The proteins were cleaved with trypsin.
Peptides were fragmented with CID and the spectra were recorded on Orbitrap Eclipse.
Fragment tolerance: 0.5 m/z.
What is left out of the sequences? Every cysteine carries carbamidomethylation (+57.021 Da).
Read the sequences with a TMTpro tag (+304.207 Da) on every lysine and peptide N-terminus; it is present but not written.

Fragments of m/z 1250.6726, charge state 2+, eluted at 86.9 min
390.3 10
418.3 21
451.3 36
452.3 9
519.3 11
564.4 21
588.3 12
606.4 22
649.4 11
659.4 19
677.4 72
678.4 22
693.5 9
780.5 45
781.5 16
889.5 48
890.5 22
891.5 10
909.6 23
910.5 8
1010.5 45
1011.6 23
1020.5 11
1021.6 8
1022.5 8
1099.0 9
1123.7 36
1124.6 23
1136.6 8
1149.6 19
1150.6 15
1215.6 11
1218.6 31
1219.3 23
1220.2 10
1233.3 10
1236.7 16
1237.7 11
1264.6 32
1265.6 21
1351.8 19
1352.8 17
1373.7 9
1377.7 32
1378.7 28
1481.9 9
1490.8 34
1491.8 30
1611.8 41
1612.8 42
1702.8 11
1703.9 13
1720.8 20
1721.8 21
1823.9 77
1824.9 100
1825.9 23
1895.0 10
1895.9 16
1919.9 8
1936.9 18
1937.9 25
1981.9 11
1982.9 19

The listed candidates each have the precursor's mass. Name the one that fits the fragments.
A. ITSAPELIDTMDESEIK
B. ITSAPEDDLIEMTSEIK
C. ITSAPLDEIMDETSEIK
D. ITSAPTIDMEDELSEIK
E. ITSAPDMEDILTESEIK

ITSAPDMEDILTESEIK, listed as E. The matched b and y ions number 14 for A, 13 for B, 15 for C, 14 for D and 25 for E.

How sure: 0.99
Fragment matches:
390.3 → a1
418.3 → b1
451.3 → y1
452.3 → y1 isotope
519.3 → b2
564.4 → y2
588.3 → b3-H2O
606.4 → b3
649.4 → a4
659.4 → b4-H2O
677.4 → b4
678.4 → b4 isotope
693.5 → y3
780.5 → y4
781.5 → y4 isotope
889.5 → b6
890.5 → b6 isotope
909.6 → y5
910.5 → y5 isotope
1010.5 → y6
1011.6 → y6 isotope
1020.5 → b7
1021.6 → b7 isotope
1123.7 → y7
1124.6 → y7 isotope
1149.6 → b8
1150.6 → b8 isotope
1236.7 → y8
1237.7 → y8 isotope
1264.6 → b9
1265.6 → b9 isotope
1351.8 → y9
1352.8 → y9 isotope
1377.7 → b10
1378.7 → b10 isotope
1490.8 → b11
1491.8 → b11 isotope
1611.8 → y11
1612.8 → y11 isotope
1702.8 → b13-H2O
1720.8 → b13
1721.8 → b13 isotope
1823.9 → y13
1824.9 → y13 isotope
1895.0 → y14
1936.9 → b15
1937.9 → b15 isotope
1981.9 → y15